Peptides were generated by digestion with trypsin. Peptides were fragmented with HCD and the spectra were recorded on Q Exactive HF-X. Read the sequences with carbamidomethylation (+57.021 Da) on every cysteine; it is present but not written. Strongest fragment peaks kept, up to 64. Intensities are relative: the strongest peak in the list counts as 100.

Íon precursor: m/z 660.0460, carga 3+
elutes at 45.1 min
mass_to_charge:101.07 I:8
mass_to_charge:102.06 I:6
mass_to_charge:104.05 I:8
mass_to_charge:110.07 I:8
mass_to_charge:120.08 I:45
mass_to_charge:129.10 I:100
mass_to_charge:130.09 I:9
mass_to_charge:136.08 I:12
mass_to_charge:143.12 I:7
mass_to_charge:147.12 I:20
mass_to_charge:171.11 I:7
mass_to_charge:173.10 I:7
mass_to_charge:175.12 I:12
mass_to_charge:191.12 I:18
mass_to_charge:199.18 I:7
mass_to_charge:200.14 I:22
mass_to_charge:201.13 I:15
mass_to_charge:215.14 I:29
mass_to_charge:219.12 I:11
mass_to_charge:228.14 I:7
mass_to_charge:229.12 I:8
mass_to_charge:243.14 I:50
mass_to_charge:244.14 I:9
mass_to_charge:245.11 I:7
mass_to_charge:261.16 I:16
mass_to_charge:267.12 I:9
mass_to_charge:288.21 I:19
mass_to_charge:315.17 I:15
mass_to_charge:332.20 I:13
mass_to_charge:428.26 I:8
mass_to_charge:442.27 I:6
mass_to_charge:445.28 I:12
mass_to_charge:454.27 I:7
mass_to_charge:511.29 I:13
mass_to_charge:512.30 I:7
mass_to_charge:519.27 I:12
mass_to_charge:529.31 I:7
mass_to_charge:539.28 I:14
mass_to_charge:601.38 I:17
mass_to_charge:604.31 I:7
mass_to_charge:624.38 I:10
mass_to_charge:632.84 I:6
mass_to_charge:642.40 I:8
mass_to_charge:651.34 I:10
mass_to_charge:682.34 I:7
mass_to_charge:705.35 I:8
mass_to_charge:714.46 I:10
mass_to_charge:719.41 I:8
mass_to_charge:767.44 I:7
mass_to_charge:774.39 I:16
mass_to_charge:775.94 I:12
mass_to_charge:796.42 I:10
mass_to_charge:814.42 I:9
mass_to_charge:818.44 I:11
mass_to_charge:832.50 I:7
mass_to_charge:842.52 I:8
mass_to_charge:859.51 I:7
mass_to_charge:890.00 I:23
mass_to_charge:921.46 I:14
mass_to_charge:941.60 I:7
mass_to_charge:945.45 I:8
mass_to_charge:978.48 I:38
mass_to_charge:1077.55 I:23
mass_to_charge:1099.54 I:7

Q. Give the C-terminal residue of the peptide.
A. Residue: lysine (K).

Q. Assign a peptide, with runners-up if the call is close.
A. AKDILTEHEVQLGVIANK (0.99)

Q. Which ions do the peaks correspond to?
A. {"y1-H2O": 129.10, "y16²⁺": 890.00, "b2": 200.14, "y1": 147.12, "y6": 601.38, "y2": 261.16, "b3": 315.17, "y3": 332.20, "y14²⁺": 775.94, "b9²⁺": 519.27, "y4": 445.28, "b6-H2O": 624.38, "y7": 714.46, "y1-NH3": 130.09, "imm. H": 110.07, "y13²⁺": 719.41, "b6": 642.40, "y8": 842.52, "imm. Q": 101.07, "b4": 428.26, "b14²⁺": 767.44, "y9": 941.60, "b11²⁺": 632.84, "imm. E": 102.06}
Another precursor seems to contribute: LEVGFNQEDIR [z=2] - y1 175.12, b2 243.14, y2 288.21, y6 774.39, y7 921.46, y8 978.48, y9 1077.55